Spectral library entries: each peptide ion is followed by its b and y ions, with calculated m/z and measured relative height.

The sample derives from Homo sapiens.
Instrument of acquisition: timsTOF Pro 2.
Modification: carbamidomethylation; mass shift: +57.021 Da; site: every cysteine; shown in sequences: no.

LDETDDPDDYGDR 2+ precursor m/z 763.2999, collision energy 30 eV
1168.44/495 y(10)
1067.39/999 y(9)
1016.37/566 b(9)
837.34/304 y(7)
740.28/420 y(6)
689.26/79 b(6)
625.26/749 y(5)
574.24/466 b(5)
510.23/416 y(4)

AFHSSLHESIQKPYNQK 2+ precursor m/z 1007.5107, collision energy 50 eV
1484.79/527 y(12)
1371.70/298 y(11)
1365.69/329 b(12)
1234.64/285 y(10)
1109.54/341 b(10)
1105.60/118 y(9)
909.42/949 b(8)
905.48/670 y(7)
780.38/453 b(7)
777.43/273 y(6)
649.33/999 y(5)
643.32/776 b(6)
552.28/825 y(4)
443.20/658 b(4)
356.17/465 b(3)

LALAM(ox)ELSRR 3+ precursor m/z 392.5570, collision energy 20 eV
991.54/118 y(8)
878.45/401 y(7)
845.44/187 b(8)
758.41/205 b(7)
531.79/999 y(9)^2
516.29/176 b(5)
501.28/227 b(9)^2
496.27/982 y(8)^2
439.73/509 y(7)^2

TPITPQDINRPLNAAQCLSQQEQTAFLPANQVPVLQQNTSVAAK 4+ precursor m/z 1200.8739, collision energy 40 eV
1602.81/530 b(29)^2
1518.76/439 b(27)^2
1460.79/984 b(13)
1388.69/469 b(25)^2
1255.70/689 y(12)
1158.65/416 y(11)
1136.61/424 b(10)
1013.06/726 y(19)^2
946.50/605 y(9)
882.98/999 y(17)^2
866.46/598 b(8)
818.44/863 y(8)
801.93/681 b(15)^2
730.90/719 b(13)^2
690.38/598 y(7)
677.89/696 y(13)^2
628.35/818 y(12)^2

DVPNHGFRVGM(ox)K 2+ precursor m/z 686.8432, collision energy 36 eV
1061.53/661 y(9)
1022.52/76 b(9)
947.49/217 y(8)
923.45/152 b(8)
753.41/87 y(6)
620.28/256 b(6)
426.20/349 b(4)
351.17/172 y(3)
312.16/999 b(3)
294.15/433 y(2)

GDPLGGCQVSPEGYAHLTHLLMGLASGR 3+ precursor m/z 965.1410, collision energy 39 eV
1312.66/220 y(25)^2
1256.12/569 y(24)^2
1227.60/999 y(23)^2
1155.63/408 y(11)
1119.08/500 y(21)^2
1055.05/354 y(20)^2
1054.58/145 y(10)
1005.51/634 y(19)^2
971.43/301 b(10)
884.39/102 b(9)
869.90/703 b(17)^2
804.44/403 y(8)
785.32/75 b(8)
738.91/902 y(14)^2
703.39/478 y(13)^2
657.27/285 b(7)
560.32/596 y(6)
497.24/414 b(6)
440.21/398 b(5)
383.19/929 b(4)
319.17/559 y(3)
270.11/768 b(3)

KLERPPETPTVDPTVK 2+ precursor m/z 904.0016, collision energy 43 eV
1363.72/183 b(12)
1280.67/279 y(12)
1248.69/97 b(11)
957.53/162 y(9)
951.53/167 b(8)
856.48/63 y(8)
850.48/245 b(7)
527.33/402 b(4)
444.28/999 y(4)

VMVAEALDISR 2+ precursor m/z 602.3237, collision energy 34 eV
1104.57/297 y(10)
973.53/304 y(9)
874.46/999 y(8)
829.41/172 b(8)
803.43/299 y(7)
674.38/522 y(6)
603.35/205 y(5)
490.26/454 y(4)
375.24/210 y(3)